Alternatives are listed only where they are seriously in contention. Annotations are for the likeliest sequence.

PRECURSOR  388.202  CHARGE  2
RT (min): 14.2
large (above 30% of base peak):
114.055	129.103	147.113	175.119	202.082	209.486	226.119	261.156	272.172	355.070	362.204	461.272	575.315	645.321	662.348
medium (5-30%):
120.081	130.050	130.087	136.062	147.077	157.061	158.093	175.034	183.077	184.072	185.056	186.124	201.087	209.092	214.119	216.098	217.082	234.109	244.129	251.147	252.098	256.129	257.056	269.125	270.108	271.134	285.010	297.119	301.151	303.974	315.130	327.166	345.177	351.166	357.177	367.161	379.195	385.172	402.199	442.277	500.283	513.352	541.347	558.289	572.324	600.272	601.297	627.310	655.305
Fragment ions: 114.055 -> b1, 129.103 -> y1-H2O, 130.087 -> y1-NH3, 147.113 -> y1, 183.077 -> b2-H2O, 184.072 -> int. SN-H2O, 186.124 -> int. NV-CO, 201.087 -> b2, 202.082 -> int. SN, 214.119 -> int. NV, 216.098 -> int. TN, 244.129 -> y2-NH3, 261.156 -> y2, 297.119 -> b3-H2O, 301.151 -> int. SNV, 315.130 -> b3, 345.177 -> y3-NH3, 362.204 -> y3, 379.195 -> prec-H2O++, 402.199 -> int. SNVT, 461.272 -> y4, 558.289 -> y5-NH3, 575.315 -> y5, 645.321 -> y6-NH3, 662.348 -> y6
Match: (ac)-ASNVTNK
Estimated confidence: 99%
Alternatives: none found
Modified residues: acetylation on the N-terminus
Molecular formula: C31H54N10O13
Calculated mass: 774.3872 Da
Matched intensity: 61%
Cleavages seen: 6 of 6
Source protein: Heterogeneous nuclear ribonucleoproteins C1/C2 (Hnrnpc, Q9Z204)
Observed mass: 774.389 Da

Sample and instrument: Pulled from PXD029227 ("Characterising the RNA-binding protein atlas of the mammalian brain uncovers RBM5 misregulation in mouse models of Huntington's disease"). Species of origin: Mus musculus. Sample details: material: brain hemisphere dissociated cells; genotype: wild type (R6/2 littermate); treatment: UV cross-linked (254 nm); extract: oligo(dT) pull-down of RNA-bound peptides; method: Q Exactive HF, C18 nanoLC, DDA. Enzymatic digestion was performed using trypsin. Acquired with HCD fragmentation.